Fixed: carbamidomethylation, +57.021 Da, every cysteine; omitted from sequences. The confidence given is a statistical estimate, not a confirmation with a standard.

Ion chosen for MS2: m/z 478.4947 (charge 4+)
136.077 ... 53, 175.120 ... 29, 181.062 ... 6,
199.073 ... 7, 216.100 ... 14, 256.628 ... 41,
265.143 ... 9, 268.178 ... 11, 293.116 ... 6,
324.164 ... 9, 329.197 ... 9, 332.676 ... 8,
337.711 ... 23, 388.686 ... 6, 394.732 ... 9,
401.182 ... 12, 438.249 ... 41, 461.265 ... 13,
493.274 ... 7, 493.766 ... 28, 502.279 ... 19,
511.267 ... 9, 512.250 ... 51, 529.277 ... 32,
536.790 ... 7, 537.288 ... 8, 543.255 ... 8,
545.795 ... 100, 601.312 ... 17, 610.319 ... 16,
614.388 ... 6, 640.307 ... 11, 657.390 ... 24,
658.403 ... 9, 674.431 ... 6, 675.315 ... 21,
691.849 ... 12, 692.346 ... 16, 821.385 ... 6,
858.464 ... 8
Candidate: KREDYESQSNPVFRR
Confidence: 99%
Molecular formula: C81H127N27O27 | Calculated monoisotopic mass: 1909.9395 Da | Explained intensity: 89% | Bond coverage: 8 of 14 | Measured neutral mass: 1909.950 Da
Ion assignments:
175.120: y1
337.711: y5²⁺
394.732: y6²⁺
438.249: y7²⁺
502.279: y8²⁺
545.795: y9²⁺
610.319: y10²⁺
691.849: y11²⁺
529.277: b4
265.143: b4²⁺
692.346: b5
821.385: b6
461.265: y3-NH3
657.390: y5-NH3
329.197: y5-NH3²⁺
858.464: y7-NH3
493.274: y8-H2O²⁺
493.766: y8-NH3²⁺
536.790: y9-H2O²⁺
537.288: y9-NH3²⁺
601.312: y10-H2O²⁺
268.178: b2-NH3
511.267: b4-H2O
512.250: b4-NH3
256.628: b4-NH3²⁺
675.315: b5-NH3
216.100: internal-SQ
293.116: internal-YE
401.182: internal-RED
136.077: Imm-Y

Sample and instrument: The sample was sourced from Homo sapiens. Cleavage enzyme: trypsin. The method of fragmentation was HCD.